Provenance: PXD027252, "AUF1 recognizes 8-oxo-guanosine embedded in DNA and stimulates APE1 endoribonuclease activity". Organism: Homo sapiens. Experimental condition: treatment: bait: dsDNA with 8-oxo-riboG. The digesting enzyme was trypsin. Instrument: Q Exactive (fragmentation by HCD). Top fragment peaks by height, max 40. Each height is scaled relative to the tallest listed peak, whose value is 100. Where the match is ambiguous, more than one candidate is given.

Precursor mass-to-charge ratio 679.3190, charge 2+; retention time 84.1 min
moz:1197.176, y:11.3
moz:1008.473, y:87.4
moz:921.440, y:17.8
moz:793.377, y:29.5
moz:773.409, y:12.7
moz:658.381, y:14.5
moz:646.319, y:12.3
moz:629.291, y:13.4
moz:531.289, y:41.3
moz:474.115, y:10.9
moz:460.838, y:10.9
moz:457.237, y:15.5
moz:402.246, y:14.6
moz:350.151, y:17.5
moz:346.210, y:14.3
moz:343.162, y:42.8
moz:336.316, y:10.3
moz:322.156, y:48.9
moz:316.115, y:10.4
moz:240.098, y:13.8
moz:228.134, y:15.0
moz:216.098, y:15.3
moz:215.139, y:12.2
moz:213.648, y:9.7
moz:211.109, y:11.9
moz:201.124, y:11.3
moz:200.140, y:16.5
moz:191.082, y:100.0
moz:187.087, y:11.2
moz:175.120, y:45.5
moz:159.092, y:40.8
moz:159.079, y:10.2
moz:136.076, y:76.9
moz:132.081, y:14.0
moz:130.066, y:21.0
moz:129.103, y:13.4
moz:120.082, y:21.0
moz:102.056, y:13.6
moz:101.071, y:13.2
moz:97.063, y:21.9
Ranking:
- YWSQFDENIR 99%
PTMs: none
Calculated monoisotopic mass: 1356.6099 Da
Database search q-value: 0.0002
Protein: E3 ubiquitin-protein ligase BRE1A (RNF20, Q5VTR2)
Protein positions: 96-105
Observed mass: 1356.623 Da
Order not shown by the fragments: Y1-W2, N8-I9
What each peak is: 101.071 (Imm-Q); 102.056 (Imm-E); 120.082 (Imm-F); 136.076 (Imm-Y); 159.092 (Imm-W); 175.120 (y1); 200.140 (int NI-CO); 216.098 (int SQ); 228.134 (int NI); 322.156 (a2); 350.151 (b2); 402.246 (y3); 531.289 (y4); 629.291 (y5-NH3); 646.319 (y5); 793.377 (y6); 921.440 (y7); 1008.473 (y8)